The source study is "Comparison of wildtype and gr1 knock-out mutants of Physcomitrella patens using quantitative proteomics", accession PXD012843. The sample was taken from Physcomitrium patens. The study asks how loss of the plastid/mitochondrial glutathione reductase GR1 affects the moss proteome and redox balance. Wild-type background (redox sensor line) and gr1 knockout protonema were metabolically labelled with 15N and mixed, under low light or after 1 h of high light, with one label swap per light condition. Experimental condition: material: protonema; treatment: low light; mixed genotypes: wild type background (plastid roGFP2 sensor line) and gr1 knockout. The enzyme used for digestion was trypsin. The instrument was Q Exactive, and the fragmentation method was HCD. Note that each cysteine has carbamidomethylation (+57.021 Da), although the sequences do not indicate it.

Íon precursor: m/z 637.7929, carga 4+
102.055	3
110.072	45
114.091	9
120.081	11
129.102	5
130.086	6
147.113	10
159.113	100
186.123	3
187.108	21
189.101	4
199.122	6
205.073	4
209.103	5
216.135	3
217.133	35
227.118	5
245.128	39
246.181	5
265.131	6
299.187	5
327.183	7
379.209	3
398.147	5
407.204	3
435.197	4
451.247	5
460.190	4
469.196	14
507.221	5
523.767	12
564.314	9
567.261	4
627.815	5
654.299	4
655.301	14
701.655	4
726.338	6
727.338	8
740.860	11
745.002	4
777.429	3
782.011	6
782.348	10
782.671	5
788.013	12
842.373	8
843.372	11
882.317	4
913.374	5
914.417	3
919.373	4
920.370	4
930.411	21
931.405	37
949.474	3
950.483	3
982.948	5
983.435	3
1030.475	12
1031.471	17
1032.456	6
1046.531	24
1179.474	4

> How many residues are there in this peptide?
The peptide is 23 residues long.

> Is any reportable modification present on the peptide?
No modifications to list.

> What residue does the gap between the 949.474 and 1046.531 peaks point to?
The observed gap, 97.057, agrees with the residue mass of proline (P), 97.053.

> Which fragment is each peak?
102.055 = immonium E | 110.072 = immonium H | 120.081 = immonium F | 129.102 = y1-H2O | 130.086 = y1-NH3 | 147.113 = y1 | 159.113 = a2 | 187.108 = b2 | 209.103 = int. AH | 246.181 = y2 | 398.147 = int. EMH | 435.197 = int. PEAH | 460.190 = b8-H2O++ | 469.196 = b8++ | 523.767 = y10++ | 564.314 = y5 | 627.815 = y12++ | 740.860 = y14++ | 745.002 = y20+++ | 777.429 = y7 | 788.013 = y21+++ | 914.417 = y17++ | 919.373 = b8-H2O | 920.370 = b8-H2O iso1 | 949.474 = y9 | 950.483 = y9 iso1 | 982.948 = y18++ | 1046.531 = y10

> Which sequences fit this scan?
SVEMHHESMPEAHPGDNVGFNVK (confidence 0.99)